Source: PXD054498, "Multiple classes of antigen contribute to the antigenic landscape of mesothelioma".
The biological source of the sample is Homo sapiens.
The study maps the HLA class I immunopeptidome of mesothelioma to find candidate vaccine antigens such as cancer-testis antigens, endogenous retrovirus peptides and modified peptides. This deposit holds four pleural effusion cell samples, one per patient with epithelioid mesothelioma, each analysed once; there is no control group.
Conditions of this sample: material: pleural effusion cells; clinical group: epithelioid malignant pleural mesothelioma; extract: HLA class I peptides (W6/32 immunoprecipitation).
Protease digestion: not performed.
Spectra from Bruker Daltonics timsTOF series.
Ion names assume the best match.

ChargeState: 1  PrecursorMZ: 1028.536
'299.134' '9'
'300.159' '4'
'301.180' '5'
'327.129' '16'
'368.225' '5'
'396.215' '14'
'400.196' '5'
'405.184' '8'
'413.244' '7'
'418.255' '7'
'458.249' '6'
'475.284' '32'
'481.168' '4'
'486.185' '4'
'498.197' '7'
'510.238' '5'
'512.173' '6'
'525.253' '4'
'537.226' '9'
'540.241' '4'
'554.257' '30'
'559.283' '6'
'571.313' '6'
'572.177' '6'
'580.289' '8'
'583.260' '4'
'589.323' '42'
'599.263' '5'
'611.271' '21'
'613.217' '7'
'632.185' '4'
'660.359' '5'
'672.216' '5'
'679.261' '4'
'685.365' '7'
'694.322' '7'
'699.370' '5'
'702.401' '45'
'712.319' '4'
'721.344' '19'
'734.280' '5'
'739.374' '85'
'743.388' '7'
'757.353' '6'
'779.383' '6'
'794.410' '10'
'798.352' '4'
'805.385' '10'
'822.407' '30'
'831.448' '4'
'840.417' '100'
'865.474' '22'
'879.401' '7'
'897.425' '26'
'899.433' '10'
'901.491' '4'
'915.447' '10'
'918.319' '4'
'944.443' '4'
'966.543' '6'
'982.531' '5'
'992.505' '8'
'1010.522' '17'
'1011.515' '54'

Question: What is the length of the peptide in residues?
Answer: Peptide length = 9 residues.

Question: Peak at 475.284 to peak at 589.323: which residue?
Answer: It works out to 114.039, which fits asparagine (N) (residue mass 114.043).

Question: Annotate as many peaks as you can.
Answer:
| m/z | ion |
|---|---|
| 418.255 | y4 |
| 475.284 | y5 +G |
| 589.323 | y6 +N |
| 702.401 | y7 +I |
| 865.474 | y8 +Y |
| 327.129 | b2 +YY |
| 554.257 | b4 +IN |
| 611.271 | b5 +G |
| 739.374 | b6 +K |
| 840.417 | b7 +T |
| 897.425 | b8 +G |
| 458.249 | y5-NH3 |
| 571.313 | y6-H2O |
| 685.365 | y7-NH3 |
| 537.226 | b4-NH3 |
| 721.344 | b6-H2O |
| 822.407 | b7-H2O |
| 879.401 | b8-H2O |
| 299.134 | a2 |
| 1010.522 | precursor-H2O |
| 1011.515 | precursor-NH3 |
| 300.159 | NGK internal |
| 413.244 | INGK internal |

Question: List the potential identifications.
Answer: YYINGKTGL
Certainty: 99%

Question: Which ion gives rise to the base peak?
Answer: m/z 840.417, ion b7, the first 7 residues (YYINGKT), charge 1+.

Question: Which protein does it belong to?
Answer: Ubiquitin carboxyl-terminal hydrolase 34 (USP34, Q70CQ2), residues 1124 to 1132.

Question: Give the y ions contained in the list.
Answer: y4, y5, y6, y7 and y8.

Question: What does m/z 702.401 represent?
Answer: m/z 702.401 represents y7, namely the last 7 residues (INGKTGL), charge 1+.